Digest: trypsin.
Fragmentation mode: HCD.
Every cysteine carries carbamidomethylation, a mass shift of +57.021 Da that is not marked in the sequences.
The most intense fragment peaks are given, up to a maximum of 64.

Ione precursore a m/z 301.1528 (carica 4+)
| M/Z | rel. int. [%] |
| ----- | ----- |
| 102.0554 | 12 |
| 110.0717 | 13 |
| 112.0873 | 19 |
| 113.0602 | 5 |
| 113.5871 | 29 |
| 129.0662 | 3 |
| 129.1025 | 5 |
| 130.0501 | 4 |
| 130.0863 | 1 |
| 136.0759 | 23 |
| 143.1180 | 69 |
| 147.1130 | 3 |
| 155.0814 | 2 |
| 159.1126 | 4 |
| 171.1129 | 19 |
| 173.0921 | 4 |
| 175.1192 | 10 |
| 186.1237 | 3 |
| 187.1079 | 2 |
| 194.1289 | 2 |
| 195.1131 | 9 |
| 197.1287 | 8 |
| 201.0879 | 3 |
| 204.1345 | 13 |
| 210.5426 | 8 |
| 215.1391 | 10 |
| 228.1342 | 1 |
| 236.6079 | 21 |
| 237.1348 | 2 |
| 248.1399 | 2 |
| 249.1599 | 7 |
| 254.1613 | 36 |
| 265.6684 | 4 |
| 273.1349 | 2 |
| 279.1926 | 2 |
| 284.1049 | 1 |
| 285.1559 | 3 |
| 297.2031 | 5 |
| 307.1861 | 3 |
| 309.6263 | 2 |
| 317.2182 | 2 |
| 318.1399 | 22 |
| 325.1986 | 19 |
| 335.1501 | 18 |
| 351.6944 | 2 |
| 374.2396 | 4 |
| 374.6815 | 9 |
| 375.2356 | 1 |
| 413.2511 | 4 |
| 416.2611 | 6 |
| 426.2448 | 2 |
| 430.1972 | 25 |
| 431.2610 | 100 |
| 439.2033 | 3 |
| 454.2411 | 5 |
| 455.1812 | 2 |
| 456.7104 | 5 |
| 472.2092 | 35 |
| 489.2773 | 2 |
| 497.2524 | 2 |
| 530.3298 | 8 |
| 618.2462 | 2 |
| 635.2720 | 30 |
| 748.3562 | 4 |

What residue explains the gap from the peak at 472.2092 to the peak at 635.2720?
That is a gap of 163.0628, so it matches tyrosine (Y) (residue mass 163.0633).

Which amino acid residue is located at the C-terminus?
It is arginine (R).

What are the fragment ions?
imm(E) 102.0554
imm(H) 110.0717
imm(R-NH3) 112.0873
imm(Y) 136.0759
internal AE-CO 173.0921
y1 175.1192
internal AE 201.0879
y3++ 236.6079
b2-NH3 237.1348
b2 254.1613
a3 297.2031
b3-H2O 307.1861
y4-NH3++ 309.6263
y4++ 318.1399
b3 325.1986
y2 335.1501
y5++ 374.6815
a4 426.2448
y6-H2O++ 430.1972
y6++ 439.2033
b4 454.2411
y3-NH3 455.1812
y3 472.2092
y4-NH3 618.2462
y4 635.2720
y5 748.3562

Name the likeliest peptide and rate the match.
RPAEIYHCR [99%]